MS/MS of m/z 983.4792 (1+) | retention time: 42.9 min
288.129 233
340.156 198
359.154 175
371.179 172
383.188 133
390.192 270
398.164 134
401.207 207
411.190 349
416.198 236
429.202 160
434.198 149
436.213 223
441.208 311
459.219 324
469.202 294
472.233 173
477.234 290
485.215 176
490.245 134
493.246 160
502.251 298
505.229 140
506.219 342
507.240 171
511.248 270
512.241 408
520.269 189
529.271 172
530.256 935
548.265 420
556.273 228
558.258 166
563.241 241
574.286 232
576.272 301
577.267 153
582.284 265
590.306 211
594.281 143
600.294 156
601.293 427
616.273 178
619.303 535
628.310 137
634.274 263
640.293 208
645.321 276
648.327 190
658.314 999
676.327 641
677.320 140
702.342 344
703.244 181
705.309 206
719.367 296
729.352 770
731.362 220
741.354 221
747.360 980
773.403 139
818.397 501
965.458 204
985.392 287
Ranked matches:
1) EIFSAAGAAF, probability 99%
Molecular formula: C46H66N10O14 | Share of listed intensity explained: 49% | Backbone bonds with an ion: 8 of 9 | Protein: BPTF-associated chromatin complex component 1 (BACC1, Q8IXM2) | Location: 10-19 | Protein's organism: Homo sapiens | Measured neutral mass: 982.472 Da
Peaks accounted for: 436.213 y5, 507.240 y6, 594.281 y7, 741.354 y8, 390.192 b3, 477.234 b4, 548.265 b5, 619.303 b6, 676.327 b7, 747.360 b8, 818.397 b9, 576.272 y7-H2O, 530.256 b5-H2O, 601.293 b6-H2O, 658.314 b7-H2O, 729.352 b8-H2O, 520.269 a5, 648.327 a7, 719.367 a8, 965.458 precursor-H2O, 577.267 y7-H2O isotope, 677.320 b7 isotope

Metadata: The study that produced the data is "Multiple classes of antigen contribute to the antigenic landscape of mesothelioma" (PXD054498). The sample is from Homo sapiens. The study maps the HLA class I immunopeptidome of mesothelioma to find candidate vaccine antigens such as cancer-testis antigens, endogenous retrovirus peptides and modified peptides. This deposit holds four pleural effusion cell samples, one per patient with epithelioid mesothelioma, each analysed once; there is no control group. Experimental condition: material: pleural effusion cells; clinical group: epithelioid malignant pleural mesothelioma; extract: HLA class I peptides (W6/32 immunoprecipitation). Proteolytic digestion was not part of the sample preparation. The instrument used was Bruker Daltonics timsTOF series.